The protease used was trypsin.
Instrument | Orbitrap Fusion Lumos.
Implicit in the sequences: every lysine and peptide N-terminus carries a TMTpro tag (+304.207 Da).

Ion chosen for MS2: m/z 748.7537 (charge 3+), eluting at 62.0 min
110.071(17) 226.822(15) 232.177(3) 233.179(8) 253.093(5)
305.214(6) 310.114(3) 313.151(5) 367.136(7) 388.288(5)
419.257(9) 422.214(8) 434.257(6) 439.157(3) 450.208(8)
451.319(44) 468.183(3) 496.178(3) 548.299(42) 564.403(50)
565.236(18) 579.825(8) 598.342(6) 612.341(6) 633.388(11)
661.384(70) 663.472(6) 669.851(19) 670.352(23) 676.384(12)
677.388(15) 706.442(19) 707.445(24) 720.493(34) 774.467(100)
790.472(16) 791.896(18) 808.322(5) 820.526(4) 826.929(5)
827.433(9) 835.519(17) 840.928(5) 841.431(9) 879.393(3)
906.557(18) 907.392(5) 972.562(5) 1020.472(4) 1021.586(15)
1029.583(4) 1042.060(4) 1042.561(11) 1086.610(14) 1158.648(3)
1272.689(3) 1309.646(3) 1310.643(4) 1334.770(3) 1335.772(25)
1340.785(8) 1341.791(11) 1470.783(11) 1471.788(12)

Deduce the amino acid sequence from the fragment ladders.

The 3+ precursor ion, m/z 748.7537, has neutral mass 2243.239 Da.

In the y series, reading runs from the C-terminus and begins at water plus a proton (19.018):
y1 451.319: +432.301 = K(+304.21)
y2 564.403: +113.084 = L/I
y3 663.472: +99.069 = V
y4 720.493: +57.021 = G
y5 835.519: +115.026 = D
y6 906.557: +71.038 = A
y7 1021.586: +115.029 = D
y8 1158.648: +137.062 = H
y? 1272.689: +114.041 = a gap consistent with N, or G + G
y? 1470.783: +198.094 = a gap, perhaps P + T
Spacing between the final y ion and MH+: 773.46 = an unassigned stretch

The b ladder begins at 1.007 (a proton) and is read from the N-terminus:
b1 419.257: +418.250 = N with the terminal +304.21
b2 548.299: +129.042 = E
b3 661.384: +113.085 = L/I
b4 774.467: +113.083 = L/I
b6 972.562: +198.095 = a gap, perhaps P + T
b7 1029.583: +57.021 = G
b8 1086.610: +57.027 = G

Result: NELL[198.095]GGHDADGVLK, incomplete where a mass is shown. L stands for leucine or isoleucine, which have the same mass.

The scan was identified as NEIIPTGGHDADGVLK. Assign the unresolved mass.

Gap 198.095 -> PT (198.100)
Peptide mass: 2243.241 Da (calculated).

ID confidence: firm, 99%
Ion assignments: b4 = 774.47, b3 = 661.38, y2 = 564.40, y1 = 451.32, b2 = 548.30, y4 = 720.49, b10(2+)+i = 670.35, b10(2+) = 669.85, y6 = 906.56, int(PTGGHD) = 565.24, y5 = 835.52, immonium H = 110.07, y7 = 1021.59, b8 = 1086.61, y12+i = 1471.79, y12 = 1470.78, a3 = 633.39, b1 = 419.26, b14(2+)+i = 841.43, y8(2+) = 579.83, int(PTGGH) = 450.21, int(GGHD) = 367.14, intact tag = 305.21, y3 = 663.47, b9(2+) = 612.34, b6 = 972.56, int(HD) = 253.09, int(PTGG) = 313.15, b14(2+) = 840.93, b7 = 1029.58, int(HDAD) = 439.16, int(GHD) = 310.11, y10 = 1272.69, y8 = 1158.65